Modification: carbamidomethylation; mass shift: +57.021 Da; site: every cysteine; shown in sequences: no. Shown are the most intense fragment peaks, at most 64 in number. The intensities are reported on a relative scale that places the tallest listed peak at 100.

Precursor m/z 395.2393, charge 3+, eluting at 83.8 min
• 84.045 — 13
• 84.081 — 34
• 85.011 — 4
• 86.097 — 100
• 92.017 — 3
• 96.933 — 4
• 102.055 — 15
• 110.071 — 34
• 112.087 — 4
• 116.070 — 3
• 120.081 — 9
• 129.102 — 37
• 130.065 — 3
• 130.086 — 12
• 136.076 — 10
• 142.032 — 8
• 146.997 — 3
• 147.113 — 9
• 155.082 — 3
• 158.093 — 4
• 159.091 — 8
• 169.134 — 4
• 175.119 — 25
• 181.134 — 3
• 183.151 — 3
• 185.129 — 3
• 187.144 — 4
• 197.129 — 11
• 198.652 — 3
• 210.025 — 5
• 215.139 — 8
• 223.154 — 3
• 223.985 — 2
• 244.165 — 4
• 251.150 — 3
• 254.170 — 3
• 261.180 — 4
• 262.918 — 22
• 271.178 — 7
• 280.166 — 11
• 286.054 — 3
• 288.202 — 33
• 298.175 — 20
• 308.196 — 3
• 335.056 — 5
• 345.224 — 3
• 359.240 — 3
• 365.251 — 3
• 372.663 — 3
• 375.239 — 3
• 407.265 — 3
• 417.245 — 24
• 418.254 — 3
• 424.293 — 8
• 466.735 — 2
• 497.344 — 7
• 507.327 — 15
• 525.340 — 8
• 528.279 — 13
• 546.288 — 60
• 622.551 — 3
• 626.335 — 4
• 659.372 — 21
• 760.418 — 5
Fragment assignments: y1+ +R (175.119); y2+ +I (288.202); y3+ +E (417.245); y4+ +E (546.288); y5+ +L (659.372); y6+ +T (760.418); b4+ (424.293); b5+ +T (525.340); y1-NH3+ (158.093); y2-NH3+ (271.178); y4-H2O+ (528.279); b3-NH3+ (308.196); b4-NH3+ (407.265); b5-H2O+ (507.327); b5-H2O++ (254.170); a5+ (497.344); VP-CO internal (169.134); TL-CO internal (187.144); VP internal (197.129); TL internal (215.139); PVT-H2O internal (280.166); PVT internal (298.175); imm E-H2O (84.045); imm K-NH3 (84.081); imm L/I (86.097); imm E (102.055); imm R-NH3 (112.087)
Top hit: KVPVTLEEIR - high
Modifications: none; Molecular formula: C53H94N14O16; Bonds covered: 6 of 9; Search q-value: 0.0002; Residues the ladder does not order: K1-V4

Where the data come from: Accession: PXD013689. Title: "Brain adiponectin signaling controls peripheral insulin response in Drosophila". The sample was obtained from Drosophila melanogaster. Sample details: material: whole larvae lysate; extract: anti-Myc immunoprecipitation. The proteins had been digested by trypsin. Instrument of acquisition: Q Exactive.